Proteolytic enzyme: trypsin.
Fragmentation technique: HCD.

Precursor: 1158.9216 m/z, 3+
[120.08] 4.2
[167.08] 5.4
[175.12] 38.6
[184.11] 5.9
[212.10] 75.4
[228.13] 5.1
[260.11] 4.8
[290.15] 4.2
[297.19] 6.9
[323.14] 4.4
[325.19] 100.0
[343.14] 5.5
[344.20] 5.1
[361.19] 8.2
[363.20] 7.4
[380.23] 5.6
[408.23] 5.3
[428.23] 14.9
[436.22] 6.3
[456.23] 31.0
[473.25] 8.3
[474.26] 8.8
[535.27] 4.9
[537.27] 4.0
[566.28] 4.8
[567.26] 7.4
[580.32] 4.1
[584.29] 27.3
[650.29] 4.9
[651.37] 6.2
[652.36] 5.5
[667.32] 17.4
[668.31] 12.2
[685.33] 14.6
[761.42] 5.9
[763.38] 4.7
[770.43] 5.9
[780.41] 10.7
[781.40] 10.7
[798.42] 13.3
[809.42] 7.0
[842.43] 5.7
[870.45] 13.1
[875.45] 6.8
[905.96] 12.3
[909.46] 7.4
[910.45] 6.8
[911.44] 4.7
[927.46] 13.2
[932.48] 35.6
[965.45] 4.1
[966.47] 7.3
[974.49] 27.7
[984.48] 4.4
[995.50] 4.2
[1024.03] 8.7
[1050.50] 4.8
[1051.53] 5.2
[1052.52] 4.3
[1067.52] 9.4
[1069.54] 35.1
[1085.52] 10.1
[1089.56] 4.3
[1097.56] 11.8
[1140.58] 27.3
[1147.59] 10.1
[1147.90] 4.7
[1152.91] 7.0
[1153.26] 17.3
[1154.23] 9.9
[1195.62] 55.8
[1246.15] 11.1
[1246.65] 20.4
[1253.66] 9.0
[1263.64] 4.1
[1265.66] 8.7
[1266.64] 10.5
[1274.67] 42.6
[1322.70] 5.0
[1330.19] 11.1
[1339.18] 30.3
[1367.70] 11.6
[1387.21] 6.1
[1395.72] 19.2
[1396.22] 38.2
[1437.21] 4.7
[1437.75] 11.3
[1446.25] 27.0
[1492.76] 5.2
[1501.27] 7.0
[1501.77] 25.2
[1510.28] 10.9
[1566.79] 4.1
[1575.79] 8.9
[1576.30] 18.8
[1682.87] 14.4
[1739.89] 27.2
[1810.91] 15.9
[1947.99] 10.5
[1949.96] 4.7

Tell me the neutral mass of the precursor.
The expression (m/z − 1.00728) × 3 evaluates to 3473.743 Da.

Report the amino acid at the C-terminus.
Arginine, i.e. R.

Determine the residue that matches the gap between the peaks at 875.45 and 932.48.
The spacing of 57.03 matches glycine (G), whose residue mass is 57.02.

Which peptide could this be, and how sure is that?
PNLMQTLEGTPVFVHAGPFANIAHGNSSIIADR
Match probability: 99%
Alternative assignments: none

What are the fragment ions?
120.08: Imm-F; 175.12: y1; 184.11: a2; 212.10: b2; 228.13: int(NL); 260.11: int(MQ); 290.15: y2; 297.19: a3; 325.19: b3; 344.20: int(PVF); 361.19: y3; 428.23: a4; 456.23: b4; 474.26: y4; 535.27: y10++; 566.28: b5-H2O; 567.26: b5-NH3; 580.32: int(PVFVH); 584.29: b5; 667.32: b6-H2O; 668.31: b6-NH3; 685.33: b6; 761.42: y7; 770.43: a7; 780.41: b7-H2O; 781.40: b7-NH3; 798.42: b7; 870.45: y17++; 875.45: y8; 905.96: y18++; 909.46: b8-H2O; 910.45: b8-NH3; 927.46: b8; 932.48: y9; 966.47: b9-H2O; 974.49: y19++; 984.48: b9; 1024.03: y20++; 1051.53: y10-H2O; 1052.52: y10-NH3; 1067.52: b10-H2O; 1069.54: y10; 1085.52: b10; 1097.56: y21++; 1140.58: y11; 1152.91: p-H2O+++; 1153.26: p-NH3+++; 1195.62: y23++; 1246.15: y24++; 1246.65: y24++ iso1; 1253.66: y12; 1263.64: b12-H2O; 1265.66: y25-H2O++; 1274.67: y25++; 1330.19: y26-H2O++; 1339.18: y26++; 1367.70: y13; 1387.21: y27-NH3++; 1395.72: y27++; 1396.22: y27++ iso1; 1437.75: y28-NH3++; 1446.25: y28++; 1492.76: b29-NH3++; 1501.27: b29++; 1501.77: y29-NH3++; 1510.28: y29++; 1566.79: y30-H2O++; 1575.79: y30++; 1576.30: y30++ iso1; 1682.87: y16; 1739.89: y17; 1810.91: y18; 1947.99: y19

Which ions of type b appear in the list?
b2, b3, b4, b5, b6, b7, b8, b9, b10 and b29.